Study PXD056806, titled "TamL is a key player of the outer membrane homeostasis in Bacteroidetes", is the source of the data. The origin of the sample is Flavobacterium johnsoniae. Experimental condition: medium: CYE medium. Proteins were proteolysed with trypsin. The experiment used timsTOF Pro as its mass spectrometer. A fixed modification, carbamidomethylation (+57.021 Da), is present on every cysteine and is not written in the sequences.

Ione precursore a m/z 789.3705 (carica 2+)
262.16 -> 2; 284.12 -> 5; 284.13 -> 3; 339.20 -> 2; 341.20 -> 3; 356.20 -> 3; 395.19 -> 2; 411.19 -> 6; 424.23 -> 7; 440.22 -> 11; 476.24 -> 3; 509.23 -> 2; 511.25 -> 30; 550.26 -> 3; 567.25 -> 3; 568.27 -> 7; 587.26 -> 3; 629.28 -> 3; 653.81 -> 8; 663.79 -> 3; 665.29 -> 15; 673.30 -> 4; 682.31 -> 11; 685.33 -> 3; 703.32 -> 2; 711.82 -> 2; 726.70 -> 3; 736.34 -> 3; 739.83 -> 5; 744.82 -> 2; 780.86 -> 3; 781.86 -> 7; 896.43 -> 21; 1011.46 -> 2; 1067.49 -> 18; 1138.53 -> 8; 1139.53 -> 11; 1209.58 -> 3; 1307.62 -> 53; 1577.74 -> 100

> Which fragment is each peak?
424.23 is y4+; 440.22 is b5+; 511.25 is b6+; 550.26 is b7-H2O+; 568.27 is b7+; 653.81 is y13++; 665.29 is b8-NH3+; 682.31 is b8+; 685.33 is y6+; 739.83 is y15++; 780.86 is parent-NH3++; 896.43 is y8+; 1067.49 is y10+; 1138.53 is y11+; 1139.53 is y11+ isotope; 1209.58 is y12+; 1577.74 is parent+

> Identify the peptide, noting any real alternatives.
VGDPAAGNPNNFYGGK 99%

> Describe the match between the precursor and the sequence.
Against the calculated m/z of 789.3708, the error is -0.4 ppm.

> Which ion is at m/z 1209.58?
The ion y12+ accounts for m/z 1209.58: the last 12 residues (AAGNPNNFYGGK), charge 1+.

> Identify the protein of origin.
Porin (SAMN05444388_101124, A0A1M5FVJ1), residues 456 to 471.